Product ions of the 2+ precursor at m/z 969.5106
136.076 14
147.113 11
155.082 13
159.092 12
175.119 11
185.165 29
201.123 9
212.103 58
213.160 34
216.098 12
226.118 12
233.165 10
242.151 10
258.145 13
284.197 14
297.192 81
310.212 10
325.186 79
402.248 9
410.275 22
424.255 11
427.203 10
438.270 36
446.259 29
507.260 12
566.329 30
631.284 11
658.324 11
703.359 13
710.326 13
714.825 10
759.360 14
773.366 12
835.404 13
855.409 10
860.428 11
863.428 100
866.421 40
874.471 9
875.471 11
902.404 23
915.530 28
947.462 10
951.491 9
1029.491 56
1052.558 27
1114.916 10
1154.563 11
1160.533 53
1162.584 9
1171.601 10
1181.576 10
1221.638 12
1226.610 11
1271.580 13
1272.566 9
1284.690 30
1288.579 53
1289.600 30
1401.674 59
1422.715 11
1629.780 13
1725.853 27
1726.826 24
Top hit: VLPGGILQMYYEQGLEK (0.90)
Theoretical neutral mass: 1936.9968 Da
Precursor mass error: +5.1 ppm
Share of listed intensity explained: 54%
Protein match: Stonin-1 (STON1, Q9Y6Q2)
Protein positions: 301-317
Residues whose order the peaks leave open: V1-L2, E12-Q13, G14-E16
Fragment ions:
mz,ion
863.428,y15^2
325.186,LPGG internal
1401.674,y11
212.103,PGG internal
1029.491,y8
1160.533,y9
1288.579,y10
866.421,y7
438.270,PGGIL internal
213.160,b2
566.329,PGGILQ internal
446.259,y4
185.165,a2
1725.853,y15
284.197,GIL internal
136.076,immonium Y
258.145,y2-18
703.359,y6
147.113,y1
424.255,b5
310.212,b3

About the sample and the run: The sample was prepared from Homo sapiens. Experimental condition: run type: fraction series; strain: Hep3B; material: cells; health: hepatocellular carcinoma; method: Q Exactive, data-dependent LC-MS/MS; fraction: fraction 16. The peptide ions were fragmented by HCD.